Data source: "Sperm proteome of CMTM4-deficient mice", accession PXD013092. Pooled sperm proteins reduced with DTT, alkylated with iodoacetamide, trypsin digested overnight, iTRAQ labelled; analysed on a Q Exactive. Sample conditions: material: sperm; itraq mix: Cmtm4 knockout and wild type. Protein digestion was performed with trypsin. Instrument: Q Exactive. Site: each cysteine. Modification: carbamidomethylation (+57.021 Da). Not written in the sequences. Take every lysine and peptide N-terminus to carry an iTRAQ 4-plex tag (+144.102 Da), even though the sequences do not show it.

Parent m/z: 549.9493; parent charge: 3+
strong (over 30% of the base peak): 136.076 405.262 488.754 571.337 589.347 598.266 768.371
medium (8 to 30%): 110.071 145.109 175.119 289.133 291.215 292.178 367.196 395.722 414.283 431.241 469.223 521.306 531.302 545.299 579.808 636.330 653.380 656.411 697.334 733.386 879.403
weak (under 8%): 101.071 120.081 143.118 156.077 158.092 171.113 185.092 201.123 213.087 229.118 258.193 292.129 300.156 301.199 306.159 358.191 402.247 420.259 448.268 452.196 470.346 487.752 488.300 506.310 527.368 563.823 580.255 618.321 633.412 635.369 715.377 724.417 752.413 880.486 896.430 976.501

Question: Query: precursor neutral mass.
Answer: From (m/z − 1.00728) × 3 we get 1646.826 Da.

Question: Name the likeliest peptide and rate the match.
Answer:
- FLPSYQAVEYMR (0.99)

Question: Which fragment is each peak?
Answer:
101.07 imm(Q)
120.08 imm(F)
136.08 imm(Y)
143.12 internal-AV-CO
145.11 whole tag
158.09 y1-NH3
171.11 internal-AV
175.12 y1
185.09 internal-PS
201.12 internal-VE-CO
229.12 internal-VE
289.13 y2-NH3
292.13 internal-YQ
292.18 b1
300.16 internal-AVE
306.16 y2
405.26 b2
452.20 y3-NH3
469.22 y3
571.34 b4-H2O
580.26 y4-H2O
589.35 b4
598.27 y4
697.33 y5
724.42 a5
752.41 b5
768.37 y6
879.40 y7-NH3
896.43 y7

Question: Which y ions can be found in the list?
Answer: y1, y2, y3, y4, y5, y6 and y7.

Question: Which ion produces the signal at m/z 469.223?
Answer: m/z 469.223, ion y3, the last 3 residues (YMR), charge 1+.